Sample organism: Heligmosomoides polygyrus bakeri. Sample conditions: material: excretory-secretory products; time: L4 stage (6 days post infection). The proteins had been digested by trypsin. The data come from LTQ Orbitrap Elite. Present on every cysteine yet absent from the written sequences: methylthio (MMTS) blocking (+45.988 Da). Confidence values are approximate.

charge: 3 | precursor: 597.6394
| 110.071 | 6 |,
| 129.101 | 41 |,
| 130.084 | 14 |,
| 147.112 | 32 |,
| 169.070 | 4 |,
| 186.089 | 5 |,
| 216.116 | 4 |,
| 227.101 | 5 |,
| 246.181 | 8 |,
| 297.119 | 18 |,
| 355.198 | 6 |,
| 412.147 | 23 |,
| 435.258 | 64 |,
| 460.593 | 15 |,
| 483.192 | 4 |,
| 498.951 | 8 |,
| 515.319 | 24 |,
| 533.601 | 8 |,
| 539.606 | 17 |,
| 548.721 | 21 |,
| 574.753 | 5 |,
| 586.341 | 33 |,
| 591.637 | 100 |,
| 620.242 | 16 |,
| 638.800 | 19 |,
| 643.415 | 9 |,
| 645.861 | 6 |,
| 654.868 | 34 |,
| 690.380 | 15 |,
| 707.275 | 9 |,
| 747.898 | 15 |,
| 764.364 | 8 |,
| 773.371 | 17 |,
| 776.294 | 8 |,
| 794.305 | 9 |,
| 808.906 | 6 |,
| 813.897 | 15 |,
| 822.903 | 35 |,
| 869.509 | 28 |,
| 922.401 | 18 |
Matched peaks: y1 +K (147.112), y2 +V (246.181), y5 +PAT (515.319), y6 +K (643.415), y8 +PE (869.509), y8 2+ (435.258), y11 2+ +SSK (586.341), y12 2+ +H (654.868), y13 2+ +A (690.380), y14 2+ +D (747.898), b3 +[-17.0265]-QGQ (297.119), b4 +D (412.147), b6 +AH (620.242), b7 +S (707.275), b8 +S (794.305), b9 +K (922.401), b11 2+ +PE (574.753), b12 2+ +K (638.800), b15 2+ +PAT (773.371), b16 2+ +V (822.903), y1-H2O (129.101), y1-NH3 (130.084), y12-H2O 2+ (645.861), b8-H2O (776.294), b15-H2O 2+ (764.364), b16-H2O 2+ (813.897), precursor-H2O 3+ (591.637), GQ internal (186.089), PE internal (227.101), KPE internal (355.198), immonium H (110.071)
First choice: [-17.0265]-QGQDAHSSKPEKPATVK
Chance of being right: 0.99
PTMs: cyclisation to pyroglutamate on the N-terminus; Chemical formula: C76H123N23O27; Monoisotopic mass: 1789.8959 Da; Precursor mass error: +0.3 ppm; Bond coverage: 11 of 16; Taxon: Heligmosomoides polygyrus; Observed mass: 1789.896 Da; Residues whose order the peaks leave open: Q1-Q3, P10-E11, P13-T15